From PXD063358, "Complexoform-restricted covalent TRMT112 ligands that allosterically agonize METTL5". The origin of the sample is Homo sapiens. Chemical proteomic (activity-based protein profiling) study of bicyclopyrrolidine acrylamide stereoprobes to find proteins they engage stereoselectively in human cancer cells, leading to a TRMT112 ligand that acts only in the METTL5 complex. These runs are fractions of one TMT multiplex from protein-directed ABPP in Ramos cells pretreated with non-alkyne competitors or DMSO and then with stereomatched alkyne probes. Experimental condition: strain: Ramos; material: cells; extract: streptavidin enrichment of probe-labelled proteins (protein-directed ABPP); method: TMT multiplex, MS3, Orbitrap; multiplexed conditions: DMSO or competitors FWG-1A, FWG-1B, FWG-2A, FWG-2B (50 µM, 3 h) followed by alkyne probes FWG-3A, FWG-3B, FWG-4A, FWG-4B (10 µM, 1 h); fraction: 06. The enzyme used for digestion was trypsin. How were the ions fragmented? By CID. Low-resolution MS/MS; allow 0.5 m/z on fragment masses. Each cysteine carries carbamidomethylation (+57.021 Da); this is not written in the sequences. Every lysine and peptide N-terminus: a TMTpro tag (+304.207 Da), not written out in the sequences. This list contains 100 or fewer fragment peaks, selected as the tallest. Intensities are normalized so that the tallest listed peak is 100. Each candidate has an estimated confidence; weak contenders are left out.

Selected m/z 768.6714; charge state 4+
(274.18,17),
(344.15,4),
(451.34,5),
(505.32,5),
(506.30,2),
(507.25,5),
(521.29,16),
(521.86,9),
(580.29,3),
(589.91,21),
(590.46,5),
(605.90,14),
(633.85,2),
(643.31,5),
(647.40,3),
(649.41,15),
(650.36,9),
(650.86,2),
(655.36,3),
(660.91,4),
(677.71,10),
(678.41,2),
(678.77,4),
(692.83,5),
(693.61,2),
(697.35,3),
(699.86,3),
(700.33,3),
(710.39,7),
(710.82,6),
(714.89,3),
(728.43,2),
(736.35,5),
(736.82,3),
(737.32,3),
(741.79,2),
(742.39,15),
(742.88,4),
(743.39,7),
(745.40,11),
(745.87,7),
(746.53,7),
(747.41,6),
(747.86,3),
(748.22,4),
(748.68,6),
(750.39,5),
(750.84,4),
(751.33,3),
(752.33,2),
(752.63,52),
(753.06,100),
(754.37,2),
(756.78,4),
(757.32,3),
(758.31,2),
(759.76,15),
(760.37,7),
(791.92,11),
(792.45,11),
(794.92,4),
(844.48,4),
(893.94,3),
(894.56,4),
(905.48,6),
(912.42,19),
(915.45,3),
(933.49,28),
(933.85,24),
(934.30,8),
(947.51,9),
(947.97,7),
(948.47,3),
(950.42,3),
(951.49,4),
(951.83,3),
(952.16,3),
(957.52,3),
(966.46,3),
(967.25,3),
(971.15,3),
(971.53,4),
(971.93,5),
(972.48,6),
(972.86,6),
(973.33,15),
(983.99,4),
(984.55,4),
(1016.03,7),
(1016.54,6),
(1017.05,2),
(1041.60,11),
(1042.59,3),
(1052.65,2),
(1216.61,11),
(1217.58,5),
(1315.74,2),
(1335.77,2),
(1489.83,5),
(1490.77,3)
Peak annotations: 274.18 y2+ | 950.42 y5+ | 589.91 y7++ | 1489.83 y10+ | 745.40 y10++ | 794.92 y11++ | 844.48 y12++ | 1016.03 y15++ | 677.71 y15+++ | 912.42 b6+ | 1041.60 b7+ | 521.29 b7++ | 742.39 b11++ | 791.92 b12++ | 947.51 b15++ | 933.85 b20+++ | 1042.59 b7+ iso1 | 1490.77 y10+ iso1
Interpretation: RPEGPAEPM[+15.9949]VVVPVDVEKEDVR (0.99)
Modifications: oxidation on M9
Elemental formula: C122[13C]14H225N31[15N]4O42S
Calculated mass: 3070.6618 Da
Share of listed intensity explained: 25%
Bond coverage: 8 of 21
Protein: Protein-tyrosine kinase 2-beta (PTK2B, Q14289)
Position in protein: 18-39
Organism: Homo sapiens
Neutral mass: 3070.656 Da